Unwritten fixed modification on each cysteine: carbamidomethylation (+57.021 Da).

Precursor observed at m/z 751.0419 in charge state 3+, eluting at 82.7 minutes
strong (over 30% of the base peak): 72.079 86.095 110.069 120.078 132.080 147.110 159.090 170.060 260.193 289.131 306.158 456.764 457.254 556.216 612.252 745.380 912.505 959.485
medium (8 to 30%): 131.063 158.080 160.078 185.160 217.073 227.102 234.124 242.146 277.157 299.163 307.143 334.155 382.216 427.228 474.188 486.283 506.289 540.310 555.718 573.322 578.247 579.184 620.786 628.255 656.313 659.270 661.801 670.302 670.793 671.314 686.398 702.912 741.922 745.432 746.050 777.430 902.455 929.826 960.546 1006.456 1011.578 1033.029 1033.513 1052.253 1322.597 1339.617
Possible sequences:
#1 WFDTNYHYIVPELSPEIK 90%
PTMs: none; Formula: C108H151N23O30; Matched intensity: 55%; Cleavages seen: 8 of 17; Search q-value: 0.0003; Neutral mass: 2250.104 Da; Order not shown by the fragments: D3-I9, P11-E12, P15-E16, I17-K18
Annotation: 260.193 = y2, 486.283 = y4, 573.322 = y5, 686.398 = y6, 912.505 = y8, 456.764 = y8(2+), 1011.578 = y9, 506.289 = y9(2+), 959.485 = y16(2+), 1033.029 = y17(2+), 334.155 = b2, 620.786 = b9(2+), 1339.617 = b10, 670.302 = b10(2+), 474.188 = b7-NH3(2+), 555.718 = b8-NH3(2+), 612.252 = b9-NH3(2+), 1322.597 = b10-NH3, 661.801 = b10-NH3(2+), 306.158 = a2, 745.380 = precursor-NH3(3+), 227.102 = int PE, 277.157 = int YI, 72.079 = V immonium, 86.095 = L/I immonium, 110.069 = H immonium, 159.090 = W immonium

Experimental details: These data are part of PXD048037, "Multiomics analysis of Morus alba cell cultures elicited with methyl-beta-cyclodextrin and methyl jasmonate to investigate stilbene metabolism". The sample was prepared from Morus alba. The sample: material: suspension culture cells; extract: total protein, phenol extraction, tryptic digest; treatment: control (unelicited); time: 72 h. Peptides were generated by digestion with trypsin. Acquired on 6550 iFunnel Q-TOF LC/MS with CID.